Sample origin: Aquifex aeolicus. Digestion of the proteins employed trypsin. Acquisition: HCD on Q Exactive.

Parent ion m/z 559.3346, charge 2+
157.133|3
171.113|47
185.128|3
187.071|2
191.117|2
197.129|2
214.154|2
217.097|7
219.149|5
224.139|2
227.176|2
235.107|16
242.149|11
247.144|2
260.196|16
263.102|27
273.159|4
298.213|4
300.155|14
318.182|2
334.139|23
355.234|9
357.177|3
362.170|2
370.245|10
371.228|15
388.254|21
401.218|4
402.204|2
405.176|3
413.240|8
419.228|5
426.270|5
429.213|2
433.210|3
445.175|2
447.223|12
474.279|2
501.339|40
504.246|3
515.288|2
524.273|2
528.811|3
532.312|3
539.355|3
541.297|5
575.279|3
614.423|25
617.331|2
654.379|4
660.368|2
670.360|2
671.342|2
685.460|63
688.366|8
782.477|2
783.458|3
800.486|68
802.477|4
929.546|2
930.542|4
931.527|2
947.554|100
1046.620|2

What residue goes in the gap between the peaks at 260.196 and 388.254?
The spacing of 128.058 matches glutamine (Q), whose residue mass is 128.059.

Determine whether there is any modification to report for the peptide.
Negative.

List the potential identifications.
AVFDALLQLK
ID confidence: 0.99

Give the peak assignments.
int(AL-CO) (157.13); b2+ (171.11); int(AL) (185.13); int(DA) (187.07); int(LQ-CO) (214.15); int(VF-CO) (219.15); int(LL) (227.18); int(FD-CO) (235.11); int(LQ) (242.15); int(VF) (247.14); y2+ (260.20); int(FD) (263.10); int(ALL) (298.21); int(DAL) (300.16); b3+ (318.18); int(FDA) (334.14); int(LLQ) (355.23); int(VFD) (362.17); y3-H2O+ (370.25); y3-NH3+ (371.23); y3+ (388.25); int(DALL) (413.24); int(ALLQ) (426.27); b4+ (433.21); int(FDAL) (447.22); y8++ (474.28); y4+ (501.34); b5+ (504.25); y5+ (614.42); b6+ (617.33); y6+ (685.46); y7-H2O+ (782.48); y7-NH3+ (783.46); y7+ (800.49); y8-H2O+ (929.55); y8+ (947.55); y9+ (1046.62)

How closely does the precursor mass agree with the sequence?
+0.3 ppm, based on a calculated m/z of 559.3344.

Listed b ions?
b2, b3, b4, b5 and b6.

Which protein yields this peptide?
Small ribosomal subunit protein uS5 (rpsE, O67563), residues 156 to 165.

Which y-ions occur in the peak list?
y2, y3, y4, y5, y6, y7, y8 and y9.